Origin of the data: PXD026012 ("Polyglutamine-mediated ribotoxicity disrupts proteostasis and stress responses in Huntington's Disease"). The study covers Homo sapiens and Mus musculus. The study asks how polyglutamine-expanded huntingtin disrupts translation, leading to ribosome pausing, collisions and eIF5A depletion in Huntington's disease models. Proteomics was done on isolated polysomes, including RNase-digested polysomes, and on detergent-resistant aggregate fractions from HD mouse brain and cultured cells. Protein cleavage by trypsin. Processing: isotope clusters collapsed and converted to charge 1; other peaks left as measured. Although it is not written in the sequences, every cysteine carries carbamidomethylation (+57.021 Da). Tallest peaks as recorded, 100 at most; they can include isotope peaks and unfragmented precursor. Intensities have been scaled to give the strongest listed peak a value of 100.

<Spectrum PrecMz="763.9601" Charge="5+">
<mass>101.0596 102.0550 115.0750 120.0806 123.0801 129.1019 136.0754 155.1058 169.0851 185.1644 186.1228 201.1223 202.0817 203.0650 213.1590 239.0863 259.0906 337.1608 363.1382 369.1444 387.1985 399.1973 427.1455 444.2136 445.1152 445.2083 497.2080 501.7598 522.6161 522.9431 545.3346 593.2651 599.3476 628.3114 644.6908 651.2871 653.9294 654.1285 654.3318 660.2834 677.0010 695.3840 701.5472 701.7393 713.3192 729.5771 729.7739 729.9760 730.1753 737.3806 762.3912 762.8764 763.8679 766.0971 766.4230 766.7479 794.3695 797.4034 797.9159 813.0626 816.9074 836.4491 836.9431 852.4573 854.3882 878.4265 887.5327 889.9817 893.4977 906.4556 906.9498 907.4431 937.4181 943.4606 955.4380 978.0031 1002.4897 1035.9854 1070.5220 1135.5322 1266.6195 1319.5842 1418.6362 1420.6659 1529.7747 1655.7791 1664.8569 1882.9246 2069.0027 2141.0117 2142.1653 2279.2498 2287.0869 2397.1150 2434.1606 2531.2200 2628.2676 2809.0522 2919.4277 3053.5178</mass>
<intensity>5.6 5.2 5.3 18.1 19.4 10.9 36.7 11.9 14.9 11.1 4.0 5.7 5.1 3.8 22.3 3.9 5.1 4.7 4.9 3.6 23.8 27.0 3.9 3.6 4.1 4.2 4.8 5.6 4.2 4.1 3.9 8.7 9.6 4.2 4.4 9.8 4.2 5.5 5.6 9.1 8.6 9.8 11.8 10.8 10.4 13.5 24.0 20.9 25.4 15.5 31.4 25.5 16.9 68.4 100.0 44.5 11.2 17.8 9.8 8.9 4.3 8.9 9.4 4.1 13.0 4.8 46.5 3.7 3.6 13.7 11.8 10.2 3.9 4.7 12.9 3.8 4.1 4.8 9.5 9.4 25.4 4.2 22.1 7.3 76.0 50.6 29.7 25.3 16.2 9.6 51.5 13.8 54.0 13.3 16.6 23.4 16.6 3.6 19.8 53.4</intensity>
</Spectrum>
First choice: SRCFGFVTYSNVEEADAAM(+15.99)AASPHAVDGNTVELKR - high
Mods: oxidation on M19
Monoisotopic mass: 3814.7679 Da
Explained intensity: 17%
Bond coverage: 11 of 34
Stretches of unproven order: S1-V7, Y9-N11, D16-A17, A21-V31, E32-R35
Annotation: immonium E 102.06, immonium F 120.08, immonium Y 136.08, y4+ 545.33, y18+++ 628.31, b11-H2O++ 651.29, b11++ 660.28, y15++ 797.40, b7+ 854.39, y17++ 906.46, y17++ isotope 906.95, b8-H2O+ 937.42, b8+ 955.44, y21++ 1070.52, b11+ 1319.58, b12+ 1418.64, y16+ 1664.86, y18+ 1882.92, y20+ 2069.00